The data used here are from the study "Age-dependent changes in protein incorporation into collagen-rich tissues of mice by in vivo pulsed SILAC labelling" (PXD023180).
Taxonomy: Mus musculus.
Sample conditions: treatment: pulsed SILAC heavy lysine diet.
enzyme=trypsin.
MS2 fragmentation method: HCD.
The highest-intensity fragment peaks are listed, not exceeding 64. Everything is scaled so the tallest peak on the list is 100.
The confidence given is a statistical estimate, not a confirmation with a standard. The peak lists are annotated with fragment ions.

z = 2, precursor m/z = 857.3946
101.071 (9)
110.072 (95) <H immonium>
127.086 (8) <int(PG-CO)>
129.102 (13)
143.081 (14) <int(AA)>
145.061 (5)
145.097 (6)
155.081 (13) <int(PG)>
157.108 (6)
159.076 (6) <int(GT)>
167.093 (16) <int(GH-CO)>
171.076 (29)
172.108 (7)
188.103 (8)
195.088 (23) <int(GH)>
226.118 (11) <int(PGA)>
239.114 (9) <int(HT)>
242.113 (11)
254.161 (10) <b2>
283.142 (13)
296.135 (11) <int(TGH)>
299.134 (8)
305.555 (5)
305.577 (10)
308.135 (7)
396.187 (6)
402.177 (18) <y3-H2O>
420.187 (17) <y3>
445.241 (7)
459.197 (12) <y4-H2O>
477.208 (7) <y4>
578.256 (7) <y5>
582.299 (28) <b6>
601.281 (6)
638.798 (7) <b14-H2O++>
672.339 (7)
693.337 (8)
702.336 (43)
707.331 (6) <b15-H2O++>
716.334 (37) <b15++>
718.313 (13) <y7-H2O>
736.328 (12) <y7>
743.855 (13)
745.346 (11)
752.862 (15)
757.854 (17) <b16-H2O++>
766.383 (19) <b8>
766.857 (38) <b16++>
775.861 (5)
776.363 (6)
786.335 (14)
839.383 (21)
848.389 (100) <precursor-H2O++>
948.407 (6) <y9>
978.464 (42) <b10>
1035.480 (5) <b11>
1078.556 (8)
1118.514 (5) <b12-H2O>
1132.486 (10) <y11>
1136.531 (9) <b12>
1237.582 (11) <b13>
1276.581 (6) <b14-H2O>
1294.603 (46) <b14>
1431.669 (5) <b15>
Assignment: RPGAAEPSPDGTTGHTY (99%)
Theoretical neutral mass: 1712.7754 Da
Intensity explained: 69%
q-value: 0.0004
Protein: Fibronectin (Fn1, P11276)
Location: 2425-2441
Species: Mus musculus
Observed mass: 1712.775 Da
Peptide ends: one end was not made by the enzyme
Residues whose order the peaks leave open: R1-P2, G3-E6, P7-S8, P9-D10